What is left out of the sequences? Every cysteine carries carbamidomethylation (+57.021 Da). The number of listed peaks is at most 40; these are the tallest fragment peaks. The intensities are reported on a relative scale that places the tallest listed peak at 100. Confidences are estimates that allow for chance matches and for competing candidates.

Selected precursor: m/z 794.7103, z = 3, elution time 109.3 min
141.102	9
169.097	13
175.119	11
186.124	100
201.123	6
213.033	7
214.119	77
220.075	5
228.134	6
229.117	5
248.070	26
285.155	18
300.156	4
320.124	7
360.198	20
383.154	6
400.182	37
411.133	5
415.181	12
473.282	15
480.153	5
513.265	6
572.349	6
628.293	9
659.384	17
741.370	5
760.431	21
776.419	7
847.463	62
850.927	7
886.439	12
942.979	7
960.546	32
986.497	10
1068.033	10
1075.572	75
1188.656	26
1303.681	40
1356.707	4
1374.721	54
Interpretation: SCYSLADQLELNPDFSRPNR
Reliability: strong, 90%
Modifications: only the fixed ones; Theoretical neutral mass: 2381.1070 Da; Mass error: +0.9 ppm; Backbone bonds with an ion: 7 of 19; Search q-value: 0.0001; Order taken from the database: S1-C2, D7-D14, F15-N19
Fragment matches: 175.12 (y_1); 776.42 (y_6); 850.93 (y_14^2+); 886.44 (y_15^2+); 942.98 (y_16^2+); 986.50 (y_17^2+); 1068.03 (y_18^2+); 248.07 (b_2); 411.13 (b_3); 480.15 (b_4-H2O); 220.08 (a_2)
Probable co-eluting peptide: NVADIDLSTSVLGQR, 2+, precursor 794.42. Ions: 214.12 (b_2); 285.16 (b_3); 360.20 (y_3); 400.18 (b_4); 473.28 (y_4); 513.27 (b_5); 572.35 (y_5); 628.29 (b_6); 659.38 (y_6); 760.43 (y_7); 847.46 (y_8); 960.55 (y_9); 1075.57 (y_10); 1188.66 (y_11); 1303.68 (y_12); 1374.72 (y_13)

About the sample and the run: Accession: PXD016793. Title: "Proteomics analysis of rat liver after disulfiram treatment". Biological source: Rattus norvegicus. The study asks how long-term dietary disulfiram changes the liver proteome in relation to its anti-obesity effects. Male Sprague-Dawley rats were fed standard diet alone or supplemented with a low or high dose of disulfiram for 12 weeks (8 per group). Livers were analysed by label-free proteomics. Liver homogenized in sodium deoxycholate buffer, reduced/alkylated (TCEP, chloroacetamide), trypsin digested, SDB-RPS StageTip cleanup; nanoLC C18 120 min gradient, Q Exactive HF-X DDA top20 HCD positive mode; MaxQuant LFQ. Conditions of this sample: strain: Sprague-Dawley; material: liver; treatment: disulfiram; dose: 100 mg/kg body weight; medium: standard diet; time: 12 weeks. The protein sample was treated with trypsin for digestion. Dissociation method: HCD.